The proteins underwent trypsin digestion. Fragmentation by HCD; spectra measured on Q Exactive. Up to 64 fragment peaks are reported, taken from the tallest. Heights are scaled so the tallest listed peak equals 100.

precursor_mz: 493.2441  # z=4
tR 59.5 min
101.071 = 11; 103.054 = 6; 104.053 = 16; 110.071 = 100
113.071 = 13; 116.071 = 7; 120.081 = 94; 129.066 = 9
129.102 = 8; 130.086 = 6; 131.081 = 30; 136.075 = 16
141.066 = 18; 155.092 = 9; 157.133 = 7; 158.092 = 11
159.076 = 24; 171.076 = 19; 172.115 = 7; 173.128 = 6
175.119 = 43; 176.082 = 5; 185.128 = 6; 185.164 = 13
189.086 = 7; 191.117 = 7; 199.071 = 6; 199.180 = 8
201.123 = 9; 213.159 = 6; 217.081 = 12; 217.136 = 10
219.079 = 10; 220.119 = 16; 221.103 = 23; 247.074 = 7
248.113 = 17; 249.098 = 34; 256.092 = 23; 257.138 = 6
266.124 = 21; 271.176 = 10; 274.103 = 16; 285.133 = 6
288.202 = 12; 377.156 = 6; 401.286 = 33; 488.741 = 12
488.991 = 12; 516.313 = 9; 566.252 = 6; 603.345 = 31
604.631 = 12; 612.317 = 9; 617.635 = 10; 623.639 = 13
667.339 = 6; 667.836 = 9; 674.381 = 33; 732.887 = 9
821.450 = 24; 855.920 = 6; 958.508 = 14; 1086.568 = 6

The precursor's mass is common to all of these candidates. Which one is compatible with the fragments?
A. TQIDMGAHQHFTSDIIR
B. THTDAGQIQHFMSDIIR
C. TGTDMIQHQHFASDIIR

TGTDMIQHQHFASDIIR, listed as C. Matched b and y ion counts: 6 for A, 6 for B and 15 for C.

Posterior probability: 99%
Assignments: 101.071 is imm. Q, 104.053 is imm. M, 110.071 is imm. H, 120.081 is imm. F, 131.081 is a2, 141.066 is b2-H2O, 158.092 is y1-NH3, 159.076 is b2, 175.119 is y1, 189.086 is TD-CO internal, 199.071 is TD-H2O internal, 217.081 is TD internal, 219.079 is DM-CO internal, 247.074 is DM internal, 256.092 is GTD-H2O internal, 257.138 is HF-CO internal, 266.124 is QH internal, 271.176 is y2-NH3, 274.103 is GTD internal, 285.133 is HF internal, 288.202 is y2, 401.286 is y3, 488.741 is parent-H2O^4, 488.991 is parent-NH3^4, 516.313 is y4, 566.252 is b10-H2O^2, 603.345 is y5, 604.631 is y15^3, 612.317 is y10^2, 623.639 is y16^3, 667.339 is y11-H2O^2, 667.836 is y11-NH3^2, 674.381 is y6, 732.887 is y12^2, 821.450 is y7, 855.920 is y14^2, 958.508 is y8, 1086.568 is y9